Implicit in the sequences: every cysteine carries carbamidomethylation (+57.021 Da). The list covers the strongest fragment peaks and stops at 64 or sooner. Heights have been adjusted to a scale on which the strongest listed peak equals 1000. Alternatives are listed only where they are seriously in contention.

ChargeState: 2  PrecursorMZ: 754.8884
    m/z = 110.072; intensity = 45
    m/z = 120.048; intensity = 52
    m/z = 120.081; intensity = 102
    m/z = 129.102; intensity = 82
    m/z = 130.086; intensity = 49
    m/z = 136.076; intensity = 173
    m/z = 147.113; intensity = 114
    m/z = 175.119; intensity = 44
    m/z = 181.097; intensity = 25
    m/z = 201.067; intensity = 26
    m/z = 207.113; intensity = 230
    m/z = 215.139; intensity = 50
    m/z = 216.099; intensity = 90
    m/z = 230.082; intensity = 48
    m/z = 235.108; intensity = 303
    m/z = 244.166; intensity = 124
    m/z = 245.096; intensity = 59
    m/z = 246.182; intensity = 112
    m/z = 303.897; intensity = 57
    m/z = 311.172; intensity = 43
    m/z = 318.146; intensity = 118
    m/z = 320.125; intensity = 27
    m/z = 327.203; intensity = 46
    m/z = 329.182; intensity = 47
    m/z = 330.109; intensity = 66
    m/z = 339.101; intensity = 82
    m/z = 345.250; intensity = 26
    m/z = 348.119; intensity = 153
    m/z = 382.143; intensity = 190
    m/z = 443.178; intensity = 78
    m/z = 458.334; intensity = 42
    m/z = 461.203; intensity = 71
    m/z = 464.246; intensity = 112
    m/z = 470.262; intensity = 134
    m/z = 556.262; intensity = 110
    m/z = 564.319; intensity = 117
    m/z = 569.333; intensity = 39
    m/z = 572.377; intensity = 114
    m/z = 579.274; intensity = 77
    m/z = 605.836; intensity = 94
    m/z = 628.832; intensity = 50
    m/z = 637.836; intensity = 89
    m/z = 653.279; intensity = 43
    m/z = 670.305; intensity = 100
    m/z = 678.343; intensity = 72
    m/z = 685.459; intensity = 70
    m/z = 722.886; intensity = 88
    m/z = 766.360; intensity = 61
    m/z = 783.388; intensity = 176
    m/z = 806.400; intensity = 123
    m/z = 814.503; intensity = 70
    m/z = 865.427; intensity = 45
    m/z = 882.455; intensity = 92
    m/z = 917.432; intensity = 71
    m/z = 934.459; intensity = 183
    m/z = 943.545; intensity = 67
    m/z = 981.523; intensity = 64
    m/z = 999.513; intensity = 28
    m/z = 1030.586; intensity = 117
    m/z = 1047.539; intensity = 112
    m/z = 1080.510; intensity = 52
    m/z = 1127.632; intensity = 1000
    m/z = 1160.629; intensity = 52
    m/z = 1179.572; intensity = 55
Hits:
* AYM[Oxidation]PSEEINLVVK (firm)
Elemental formula: C67H109N15O22S
Calculated monoisotopic mass: 1507.7592 Da
Explained intensity: 60%
Protein's organism: Homo sapiens
Precursor neutral mass: 1507.762 Da
Fragment annotation: {"129.10": "y1-H2O", "130.09": "y1-NH3", "136.08": "Imm-Y", "147.11": "y1", "207.11": "a2", "235.11": "b2", "245.10": "internal M[Oxidation]P", "246.18": "y2", "318.15": "b3-CH4SO", "327.20": "internal NLV", "345.25": "y3", "382.14": "b3", "443.18": "internal PSEE", "458.33": "y4", "470.26": "internal EINL", "556.26": "internal PSEEI", "564.32": "y10++", "572.38": "y5", "605.84": "y11-CH4SO++", "628.83": "y11-H2O++", "637.84": "y11++", "670.31": "internal PSEEIN", "685.46": "y6", "722.89": "parent-CH4SO++", "814.50": "y7", "943.55": "y8", "1030.59": "y9", "1127.63": "y10"}

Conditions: Sample organism: Homo sapiens. Experimental condition: material: stimulated saliva; extract: LysC and trypsin digest; method: nano-LC C18 reversed phase, Q Exactive HF, top12 DDA HCD. The technique used to fragment the peptides was HCD.